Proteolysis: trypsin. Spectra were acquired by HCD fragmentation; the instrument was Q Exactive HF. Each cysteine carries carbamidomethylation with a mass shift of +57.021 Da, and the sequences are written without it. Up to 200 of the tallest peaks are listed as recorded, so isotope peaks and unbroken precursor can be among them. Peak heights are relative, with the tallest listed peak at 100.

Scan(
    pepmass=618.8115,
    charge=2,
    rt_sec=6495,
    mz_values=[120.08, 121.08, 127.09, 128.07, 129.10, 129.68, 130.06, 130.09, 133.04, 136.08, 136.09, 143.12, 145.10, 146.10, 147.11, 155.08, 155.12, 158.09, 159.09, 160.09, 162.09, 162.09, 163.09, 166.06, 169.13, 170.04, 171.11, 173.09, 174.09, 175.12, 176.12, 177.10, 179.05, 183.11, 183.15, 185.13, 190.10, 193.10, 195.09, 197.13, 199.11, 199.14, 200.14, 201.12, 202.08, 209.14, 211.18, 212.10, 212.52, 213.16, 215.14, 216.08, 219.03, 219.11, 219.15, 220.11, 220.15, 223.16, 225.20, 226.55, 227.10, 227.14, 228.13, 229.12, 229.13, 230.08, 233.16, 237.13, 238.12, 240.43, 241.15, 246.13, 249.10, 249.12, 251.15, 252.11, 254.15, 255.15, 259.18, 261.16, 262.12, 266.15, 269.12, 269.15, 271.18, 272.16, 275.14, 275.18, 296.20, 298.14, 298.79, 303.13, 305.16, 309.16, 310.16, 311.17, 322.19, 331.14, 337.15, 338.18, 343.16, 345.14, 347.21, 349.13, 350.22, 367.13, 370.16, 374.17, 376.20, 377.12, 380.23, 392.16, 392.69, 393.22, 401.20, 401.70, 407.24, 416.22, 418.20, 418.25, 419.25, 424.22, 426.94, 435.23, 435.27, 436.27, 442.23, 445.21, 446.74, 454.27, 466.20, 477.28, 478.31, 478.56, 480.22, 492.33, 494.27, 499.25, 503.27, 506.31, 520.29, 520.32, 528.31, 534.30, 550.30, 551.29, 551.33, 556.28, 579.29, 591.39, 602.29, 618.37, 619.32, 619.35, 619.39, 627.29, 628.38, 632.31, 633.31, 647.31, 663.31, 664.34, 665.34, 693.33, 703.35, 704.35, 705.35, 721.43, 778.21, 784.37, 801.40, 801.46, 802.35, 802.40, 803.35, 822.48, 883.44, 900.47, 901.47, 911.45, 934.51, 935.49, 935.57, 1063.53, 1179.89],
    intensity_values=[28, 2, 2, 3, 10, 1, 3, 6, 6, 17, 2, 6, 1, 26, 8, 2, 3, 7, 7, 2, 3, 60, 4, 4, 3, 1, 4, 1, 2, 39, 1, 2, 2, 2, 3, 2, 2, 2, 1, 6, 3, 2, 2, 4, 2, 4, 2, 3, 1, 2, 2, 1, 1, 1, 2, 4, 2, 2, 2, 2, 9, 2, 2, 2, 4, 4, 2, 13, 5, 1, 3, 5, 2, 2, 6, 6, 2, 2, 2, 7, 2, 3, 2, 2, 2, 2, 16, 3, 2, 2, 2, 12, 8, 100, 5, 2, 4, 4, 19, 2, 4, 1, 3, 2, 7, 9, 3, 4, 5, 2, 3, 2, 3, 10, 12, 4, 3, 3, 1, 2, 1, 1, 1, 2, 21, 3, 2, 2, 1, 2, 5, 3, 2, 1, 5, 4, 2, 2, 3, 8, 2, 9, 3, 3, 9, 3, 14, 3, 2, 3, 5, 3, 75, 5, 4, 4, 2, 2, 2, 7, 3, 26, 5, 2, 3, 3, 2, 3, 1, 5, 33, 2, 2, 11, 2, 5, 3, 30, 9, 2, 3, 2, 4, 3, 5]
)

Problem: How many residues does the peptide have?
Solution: A total of 9 residues.

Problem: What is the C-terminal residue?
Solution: That is arginine (R).

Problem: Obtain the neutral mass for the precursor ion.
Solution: Take the m/z, subtract 1.00728, multiply what remains by 2, and you get 1235.608 Da.

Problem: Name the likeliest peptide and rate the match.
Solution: [+26.0157]-FYVHNDIFR
ID confidence: 90%

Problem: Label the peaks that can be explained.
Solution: 309.16 a_2, 175.12 y_1, 801.40 y_6, 900.47 y_7, 120.08 imm F, 664.34 y_5, 146.10 a_1, 435.27 y_3, 337.15 b_2, 136.08 imm Y, 237.13 internal VH, 401.20 y_6²⁺, 802.40 y_6 iso1, 901.47 y_7 iso1, 550.30 y_4, 367.13 internal HND, 305.16 y_2-NH3, 158.09 y_1-NH3, 261.16 internal IF, 647.31 y_5-NH3, 252.11 internal HN, 310.16 a_2 iso1, 784.37 y_6-NH3, 480.22 internal HNDI, 466.20 internal VHND, 665.34 y_5 iso1, 230.08 internal ND, 401.70 y_6²⁺ iso1, 322.19 y_2, 209.14 internal VH-CO, 343.16 internal NDI, 201.12 internal DI-CO, 436.27 y_3 iso1, 883.44 y_7-NH3, 1063.53 y_8, 392.69 y_6-NH3²⁺, 229.12 internal DI, 121.08 imm F iso1, 802.35 b_6, 174.09 b_1, 803.35 b_6 iso1, 233.16 internal IF-CO, 202.08 internal ND-CO, 418.25 y_3-NH3, 442.23 y_7-NH3²⁺, 176.12 y_1 iso1

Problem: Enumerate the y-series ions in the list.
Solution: y1, y2, y3, y4, y5, y6, y7 and y8.

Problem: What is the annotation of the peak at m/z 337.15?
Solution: You are looking at b_2 at m/z 337.15, which corresponds to the first 2 residues (FY), charge 1+.

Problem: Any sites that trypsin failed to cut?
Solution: The peptide contains none.